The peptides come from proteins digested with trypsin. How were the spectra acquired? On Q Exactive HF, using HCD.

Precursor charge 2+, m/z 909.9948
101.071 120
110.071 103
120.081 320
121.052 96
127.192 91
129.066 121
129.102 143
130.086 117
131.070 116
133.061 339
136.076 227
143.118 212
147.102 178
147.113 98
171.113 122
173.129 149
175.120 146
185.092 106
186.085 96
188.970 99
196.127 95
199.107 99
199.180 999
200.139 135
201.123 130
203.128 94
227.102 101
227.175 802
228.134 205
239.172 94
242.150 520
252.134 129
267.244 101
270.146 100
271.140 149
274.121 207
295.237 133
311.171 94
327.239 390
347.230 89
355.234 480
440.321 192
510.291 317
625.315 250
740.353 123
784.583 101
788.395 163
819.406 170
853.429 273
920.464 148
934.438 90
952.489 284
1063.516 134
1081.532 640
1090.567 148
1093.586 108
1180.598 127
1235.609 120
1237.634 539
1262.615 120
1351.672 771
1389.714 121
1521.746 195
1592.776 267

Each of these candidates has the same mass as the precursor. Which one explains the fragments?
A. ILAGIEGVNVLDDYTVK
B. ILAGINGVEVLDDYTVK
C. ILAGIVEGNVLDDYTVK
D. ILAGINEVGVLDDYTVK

Option B.

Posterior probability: 99%
Ions assigned: 199.180 (a(2)+) | 227.175 (b(2)+) | 1351.672 (y(12)+) | 1081.532 (y(9)+) | 1237.634 (y(11)+) | 242.150 (internal LAG) | 355.234 (b(4)+) | 327.239 (a(4)+) | 510.291 (y(4)+) | 952.489 (y(8)+) | 853.429 (y(7)+) | 625.315 (y(5)+) | 136.076 (immonium Y) | 143.118 (internal GI-CO) | 228.134 (internal IN) | 788.395 (y(15)-NH3++) | 173.129 (internal TV-CO) | 271.140 (internal NGV) | 129.102 (y(1)-H2O+) | 200.139 (internal IN-CO) | 1063.516 (y(9)-H2O+) | 201.123 (internal TV) | 1180.598 (y(10)+) | 740.353 (y(6)+) | 171.113 (internal GI) | 129.066 (internal AG) | 101.071 (internal AG-CO) | 130.086 (y(1)-NH3+) | 147.113 (y(1)+) | 347.230 (y(3)+)